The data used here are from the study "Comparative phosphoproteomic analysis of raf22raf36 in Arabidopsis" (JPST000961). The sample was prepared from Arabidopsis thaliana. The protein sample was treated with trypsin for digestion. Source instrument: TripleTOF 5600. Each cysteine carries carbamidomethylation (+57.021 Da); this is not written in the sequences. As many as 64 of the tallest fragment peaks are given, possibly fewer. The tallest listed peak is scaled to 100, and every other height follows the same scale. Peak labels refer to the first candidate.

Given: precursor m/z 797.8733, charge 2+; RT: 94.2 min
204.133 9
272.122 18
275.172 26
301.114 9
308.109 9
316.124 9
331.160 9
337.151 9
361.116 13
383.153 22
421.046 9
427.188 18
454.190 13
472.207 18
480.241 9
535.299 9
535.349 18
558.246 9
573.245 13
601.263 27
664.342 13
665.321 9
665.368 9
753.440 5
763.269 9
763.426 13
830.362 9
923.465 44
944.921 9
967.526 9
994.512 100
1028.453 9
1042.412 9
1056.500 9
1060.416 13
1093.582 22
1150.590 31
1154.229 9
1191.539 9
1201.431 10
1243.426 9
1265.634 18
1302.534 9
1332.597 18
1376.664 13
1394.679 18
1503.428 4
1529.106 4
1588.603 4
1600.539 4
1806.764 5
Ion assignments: 994.512 [y9]; 923.465 [y8]; 1150.590 [y11]; 275.172 [y3]; 1093.582 [y10]; 272.122 [int(DGV)]; 1265.634 [y12]; 1394.679 [y13]; 763.426 [y7]; 1060.416 [b10]; 1376.664 [y13-H2O]; 204.133 [y2]; 1042.412 [b10-H2O]
Best match: AEEDGVACVEFIAGK, very strong
Precursor error: -1.5 ppm
Share of listed intensity explained: 46%
Precursor neutral mass: 1593.732 Da
Order taken from the database: A1-E2, V9-E10, F11-I12, G14-K15